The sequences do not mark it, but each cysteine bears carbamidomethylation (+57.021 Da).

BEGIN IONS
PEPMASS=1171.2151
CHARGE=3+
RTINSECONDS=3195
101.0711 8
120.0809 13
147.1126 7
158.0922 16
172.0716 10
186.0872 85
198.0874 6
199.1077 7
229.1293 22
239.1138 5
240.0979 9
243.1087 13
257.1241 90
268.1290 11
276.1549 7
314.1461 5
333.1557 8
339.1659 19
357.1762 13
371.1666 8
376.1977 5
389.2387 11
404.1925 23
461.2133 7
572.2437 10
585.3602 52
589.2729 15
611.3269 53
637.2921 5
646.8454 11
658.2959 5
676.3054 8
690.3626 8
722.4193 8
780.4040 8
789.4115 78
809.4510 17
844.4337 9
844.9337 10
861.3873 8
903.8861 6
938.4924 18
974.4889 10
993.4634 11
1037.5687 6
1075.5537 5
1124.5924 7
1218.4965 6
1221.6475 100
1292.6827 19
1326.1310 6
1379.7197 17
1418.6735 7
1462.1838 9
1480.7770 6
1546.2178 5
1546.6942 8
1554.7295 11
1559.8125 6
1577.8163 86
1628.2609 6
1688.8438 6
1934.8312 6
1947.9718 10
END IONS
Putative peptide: NAAFGQSGGANSDSNSVGNAQPTSAPSVESHPVLEK
Estimated confidence: secure
Error: -0.4 ppm
From protein: YTH domain-containing family protein 1 (Ythdf1, P59326)
Position in protein: 335-370
Species: Mus musculus
Residues the ladder does not order: N1-A2, G8-A10, N11-V17, G18-Q21, P22-T23, P32-V33
Annotated peaks:
y11 1221.6475
b3 257.1241
y15 1577.8163
b2 186.0872
y15++ 789.4115
y11++ 611.3269
y5 585.3602
b4 404.1925
a3 229.1293
y12 1292.6827
y8 938.4924
y13 1379.7197
y7 809.4510
a2 158.0922
b6 589.2729
F immonium 120.0809
PTSA internal 357.1762
GAN internal 243.1087
y12++ 646.8454
y32++ 1554.7295
y3 389.2387
y19 1947.9718
y16-NH3++ 844.9337
b6-NH3 572.2437
y19++ 974.4889
GN internal 172.0716
y30++ 1462.1838
y16-H2O++ 844.4337
b3-NH3 240.0979
GNAQ internal 371.1666
y6 722.4193
b7 676.3054
y15-H2O++ 780.4040
Q immonium 101.0711
FGQ internal 333.1557
b10 861.3873
y13++ 690.3626
y10 1124.5924
y29++ 1418.6735
PT internal 199.1077
y2 276.1549
b5 461.2133
y1 147.1126
y15-H2O 1559.8125
y16-NH3 1688.8438
y33++ 1628.2609
b21 1934.8312
y9 1037.5687
y26++ 1326.1310
b7-H2O 658.2959
a4 376.1977
NAQ internal 314.1461
PSVESH internal 637.2921
b3-H2O 239.1138
y32-NH3++ 1546.2178

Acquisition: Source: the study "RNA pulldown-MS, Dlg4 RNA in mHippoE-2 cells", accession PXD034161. Sample origin: Mus musculus. Sample conditions: strain: mHippoE-2; material: hippocampal cell line lysate; extract: RNA pulldown, streptavidin-agarose, biotin elution. Proteolysis: trypsin. The instrument was Q Exactive HF.